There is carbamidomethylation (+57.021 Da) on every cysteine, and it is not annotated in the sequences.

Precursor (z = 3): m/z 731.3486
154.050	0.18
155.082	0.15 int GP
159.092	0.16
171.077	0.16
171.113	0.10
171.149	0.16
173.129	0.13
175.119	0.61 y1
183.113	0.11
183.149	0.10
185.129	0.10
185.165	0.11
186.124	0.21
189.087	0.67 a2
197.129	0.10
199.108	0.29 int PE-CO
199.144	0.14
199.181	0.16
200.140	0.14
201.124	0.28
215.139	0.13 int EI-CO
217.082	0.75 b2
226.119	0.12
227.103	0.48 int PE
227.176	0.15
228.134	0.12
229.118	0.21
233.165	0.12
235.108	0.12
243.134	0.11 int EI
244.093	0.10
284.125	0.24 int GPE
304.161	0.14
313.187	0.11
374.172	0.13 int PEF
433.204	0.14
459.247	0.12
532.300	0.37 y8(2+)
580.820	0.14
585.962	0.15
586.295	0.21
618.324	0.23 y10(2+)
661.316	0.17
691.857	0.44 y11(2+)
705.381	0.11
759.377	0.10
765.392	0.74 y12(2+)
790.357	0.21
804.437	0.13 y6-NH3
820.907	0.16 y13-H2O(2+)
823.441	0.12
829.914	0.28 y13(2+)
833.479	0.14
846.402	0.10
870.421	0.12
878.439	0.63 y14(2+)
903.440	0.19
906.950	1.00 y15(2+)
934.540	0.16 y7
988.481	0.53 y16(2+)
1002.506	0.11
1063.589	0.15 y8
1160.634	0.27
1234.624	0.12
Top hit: SEYGPEFFGDEIFTELRR
Assignment confidence: 99%
Mods: none | Theoretical neutral mass: 2191.0222 Da | Cleavages seen: 10 of 17 | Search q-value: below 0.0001 | Species: Aliivibrio salmonicida

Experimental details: Species: Aliivibrio salmonicida LFI1238. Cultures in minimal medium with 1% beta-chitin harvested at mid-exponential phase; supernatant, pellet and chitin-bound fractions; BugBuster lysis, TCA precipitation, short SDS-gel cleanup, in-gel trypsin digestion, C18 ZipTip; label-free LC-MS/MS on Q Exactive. Recorded for this sample: strain: LFI1238; medium: minimal medium with 1% beta-chitin as sole carbon source; time: mid-exponential phase. The peptides come from proteins digested with trypsin. Instrument: Q Exactive; fragmentation: HCD.